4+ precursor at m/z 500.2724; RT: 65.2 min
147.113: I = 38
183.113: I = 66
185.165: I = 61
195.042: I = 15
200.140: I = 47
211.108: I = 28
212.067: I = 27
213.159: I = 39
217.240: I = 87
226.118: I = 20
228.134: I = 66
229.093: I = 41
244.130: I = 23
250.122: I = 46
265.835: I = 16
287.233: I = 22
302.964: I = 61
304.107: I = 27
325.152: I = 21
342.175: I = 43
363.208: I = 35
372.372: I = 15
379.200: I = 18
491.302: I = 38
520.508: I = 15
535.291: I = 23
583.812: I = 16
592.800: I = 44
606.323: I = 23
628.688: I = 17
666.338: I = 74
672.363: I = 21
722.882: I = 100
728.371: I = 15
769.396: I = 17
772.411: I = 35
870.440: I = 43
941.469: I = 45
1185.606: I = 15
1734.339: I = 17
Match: LNNLVLFDKATYDKLCK (99%)
Elemental formula: C91H148N22O26S | Calculated monoisotopic mass: 1997.0656 Da | Mass error: -2.5 ppm | Matched intensity: 65% | Backbone bonds with an ion: 15 of 16 | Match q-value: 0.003 | Protein: Small ribosomal subunit protein eS25 (RPS25, P62851) | Organism: Homo sapiens | Measured neutral mass: 1997.060 Da | Stretches of unproven order: L1-N2
Peaks accounted for:
| m/z | ion |
|---|---|
| 722.882 | y(12)++ |
| 666.338 | y(11)++ |
| 228.134 | b(2)+ |
| 185.165 | internal LV-CO |
| 200.140 | a(2)+ |
| 250.122 | y(2)+ |
| 941.469 | y(8)+ |
| 592.800 | y(10)++ |
| 870.440 | y(7)+ |
| 342.175 | b(3)+ |
| 229.093 | internal NN |
| 213.159 | internal LV |
| 147.113 | y(1)+ |
| 491.302 | y(4)+ |
| 363.208 | y(3)+ |
| 772.411 | y(13)++ |
| 211.108 | b(2)-NH3+ |
| 535.291 | y(9)++ |
| 244.130 | internal DK |
| 606.323 | y(5)+ |
| 325.152 | b(3)-NH3+ |
| 769.396 | y(6)+ |

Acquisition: Organism of origin: Homo sapiens. Recorded for this sample: strain: HEK293; material: cells; extract: FLAG immunoprecipitation. Protein cleavage by trypsin. Instrument = Q Exactive HF; fragmentation = HCD.